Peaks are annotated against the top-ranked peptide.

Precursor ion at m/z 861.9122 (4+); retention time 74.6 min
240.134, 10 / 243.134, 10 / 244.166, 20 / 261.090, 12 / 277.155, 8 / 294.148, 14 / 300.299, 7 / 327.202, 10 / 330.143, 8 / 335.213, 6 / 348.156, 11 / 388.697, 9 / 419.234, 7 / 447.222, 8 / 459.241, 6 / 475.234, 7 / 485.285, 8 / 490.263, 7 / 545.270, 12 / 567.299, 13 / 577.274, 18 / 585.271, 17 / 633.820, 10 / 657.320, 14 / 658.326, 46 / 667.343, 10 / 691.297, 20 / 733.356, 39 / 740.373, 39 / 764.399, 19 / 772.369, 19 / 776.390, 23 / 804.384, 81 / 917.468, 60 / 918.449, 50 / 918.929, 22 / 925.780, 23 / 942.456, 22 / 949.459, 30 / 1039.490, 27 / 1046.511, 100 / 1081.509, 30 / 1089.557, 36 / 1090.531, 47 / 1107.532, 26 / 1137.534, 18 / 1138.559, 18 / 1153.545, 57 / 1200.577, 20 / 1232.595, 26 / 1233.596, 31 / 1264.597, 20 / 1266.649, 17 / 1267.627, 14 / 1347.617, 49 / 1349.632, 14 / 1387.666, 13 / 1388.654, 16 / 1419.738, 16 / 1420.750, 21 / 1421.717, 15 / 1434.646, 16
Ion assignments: y2 +M(ox)K at 294.15; y4 +YQ at 585.27; y7 +LNH at 949.46; y7^2 at 475.23; y9 +GF at 1153.55; y9^2 at 577.27; y10^2 +L at 633.82; y21^2 at 1264.60; b7 at 691.30; b8 +L at 804.38; b9 +L at 917.47; b9^2 at 459.24; b10 +E at 1046.51; b11 +W at 1232.60; b12 +D at 1347.62; b13 +S at 1434.65; b19^2 at 1039.49; y6-CH4SO at 772.37; b20-NH3^2 at 1081.51; b21-H2O^2 at 1137.53; a8 at 776.39; LE internal at 243.13; b11 M+1 at 1233.60
Proposed sequence: SERSSSGLLEWDSKSDALETLGFLNHYQM(ox)K, probability 0.90
Modifications: oxidation on M29
Calculated mass: 3443.6303 Da
Error: -3.1 ppm
Intensity explained: 49%
Bonds covered: 13 of 29
Organism: Mus musculus
Order not shown by the fragments: S1-G7, K14-E19, G22-F23, L24-H26, Y27-Q28, M29-K30

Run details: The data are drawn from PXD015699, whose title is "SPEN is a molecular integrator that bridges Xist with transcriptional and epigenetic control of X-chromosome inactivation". The sample comes from Mus musculus. Recorded for this sample: material: nuclear extract; extract: GFP-trap immunoprecipitate. Digestion protease: trypsin. MS/MS on Q Exactive HF-X, fragmentation by HCD.